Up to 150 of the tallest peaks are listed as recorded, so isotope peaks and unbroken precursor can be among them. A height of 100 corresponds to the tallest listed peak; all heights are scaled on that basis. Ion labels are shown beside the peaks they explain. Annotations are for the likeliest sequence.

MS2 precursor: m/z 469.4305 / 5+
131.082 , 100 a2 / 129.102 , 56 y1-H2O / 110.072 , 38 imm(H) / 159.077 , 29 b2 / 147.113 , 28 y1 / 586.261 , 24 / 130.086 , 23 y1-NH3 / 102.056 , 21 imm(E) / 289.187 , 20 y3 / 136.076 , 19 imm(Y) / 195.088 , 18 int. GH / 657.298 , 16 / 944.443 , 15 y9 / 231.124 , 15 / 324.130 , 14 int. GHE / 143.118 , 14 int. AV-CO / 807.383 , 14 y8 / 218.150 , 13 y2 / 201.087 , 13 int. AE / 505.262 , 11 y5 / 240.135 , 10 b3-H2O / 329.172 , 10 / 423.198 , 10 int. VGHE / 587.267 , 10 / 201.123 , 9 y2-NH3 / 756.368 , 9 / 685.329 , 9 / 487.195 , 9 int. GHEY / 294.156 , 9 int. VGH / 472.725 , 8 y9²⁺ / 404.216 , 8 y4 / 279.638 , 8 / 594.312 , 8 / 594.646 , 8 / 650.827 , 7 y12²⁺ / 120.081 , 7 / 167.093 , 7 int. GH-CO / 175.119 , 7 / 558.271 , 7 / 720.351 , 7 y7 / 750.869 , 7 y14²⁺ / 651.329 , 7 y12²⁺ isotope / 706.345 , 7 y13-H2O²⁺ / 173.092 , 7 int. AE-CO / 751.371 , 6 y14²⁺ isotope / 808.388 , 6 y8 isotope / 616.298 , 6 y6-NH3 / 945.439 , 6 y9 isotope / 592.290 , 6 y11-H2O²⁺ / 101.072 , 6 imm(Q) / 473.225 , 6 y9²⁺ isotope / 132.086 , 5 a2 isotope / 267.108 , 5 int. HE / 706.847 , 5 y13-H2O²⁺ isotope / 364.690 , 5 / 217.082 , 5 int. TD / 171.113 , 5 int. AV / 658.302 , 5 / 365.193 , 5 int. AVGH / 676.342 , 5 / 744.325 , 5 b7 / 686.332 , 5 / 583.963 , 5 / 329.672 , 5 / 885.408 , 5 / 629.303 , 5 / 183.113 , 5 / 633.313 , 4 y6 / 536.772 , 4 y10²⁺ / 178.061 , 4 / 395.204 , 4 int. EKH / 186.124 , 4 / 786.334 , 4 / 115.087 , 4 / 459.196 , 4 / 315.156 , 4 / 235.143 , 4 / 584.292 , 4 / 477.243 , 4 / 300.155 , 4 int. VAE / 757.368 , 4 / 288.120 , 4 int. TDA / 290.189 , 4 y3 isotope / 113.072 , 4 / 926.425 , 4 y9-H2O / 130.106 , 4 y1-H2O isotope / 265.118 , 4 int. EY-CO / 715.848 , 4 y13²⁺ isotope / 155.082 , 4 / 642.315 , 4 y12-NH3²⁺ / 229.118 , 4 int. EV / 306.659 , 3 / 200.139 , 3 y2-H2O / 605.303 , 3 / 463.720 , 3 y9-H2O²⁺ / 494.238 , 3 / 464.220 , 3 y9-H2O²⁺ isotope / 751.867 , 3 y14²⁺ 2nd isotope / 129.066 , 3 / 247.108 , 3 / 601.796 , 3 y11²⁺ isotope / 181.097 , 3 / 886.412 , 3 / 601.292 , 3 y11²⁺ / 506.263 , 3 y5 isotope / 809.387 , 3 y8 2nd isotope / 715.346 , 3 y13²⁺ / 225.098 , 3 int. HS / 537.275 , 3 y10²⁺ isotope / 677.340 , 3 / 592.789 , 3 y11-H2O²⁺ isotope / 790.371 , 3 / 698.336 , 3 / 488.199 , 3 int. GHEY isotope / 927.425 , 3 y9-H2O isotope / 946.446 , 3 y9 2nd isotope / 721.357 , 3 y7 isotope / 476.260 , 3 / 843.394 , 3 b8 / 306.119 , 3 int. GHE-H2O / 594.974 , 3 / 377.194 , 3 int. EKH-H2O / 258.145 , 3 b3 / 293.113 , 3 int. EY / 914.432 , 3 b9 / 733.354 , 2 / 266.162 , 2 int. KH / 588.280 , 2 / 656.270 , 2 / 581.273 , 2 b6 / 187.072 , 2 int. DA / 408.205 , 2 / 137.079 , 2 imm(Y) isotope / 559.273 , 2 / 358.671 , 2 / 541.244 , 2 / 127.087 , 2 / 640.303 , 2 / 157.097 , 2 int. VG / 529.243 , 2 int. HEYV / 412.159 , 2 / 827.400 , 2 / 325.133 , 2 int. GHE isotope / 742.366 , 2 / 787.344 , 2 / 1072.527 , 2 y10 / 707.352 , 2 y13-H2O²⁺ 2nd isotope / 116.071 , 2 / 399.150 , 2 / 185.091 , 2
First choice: SAVGHEYVAEVEKHSSQTDAAK - confident
Calculated mass: 2342.1139 Da | Precursor error: +1.0 ppm | Share of listed intensity explained: 72% | Cleavages seen: 18 of 21 | From protein: Hematopoietic lineage cell-specific protein (HCLS1, P14317) | Location: 97-118 | Order taken from the database: S1-A2, G4-E6

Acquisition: The analysed material came from Homo sapiens. Sample conditions: material: peripheral blood mononuclear cells; treatment: untreated control; extract: nuclear proteins; method: Q Exactive LC-MS/MS. Protease: trypsin. These are HCD spectra.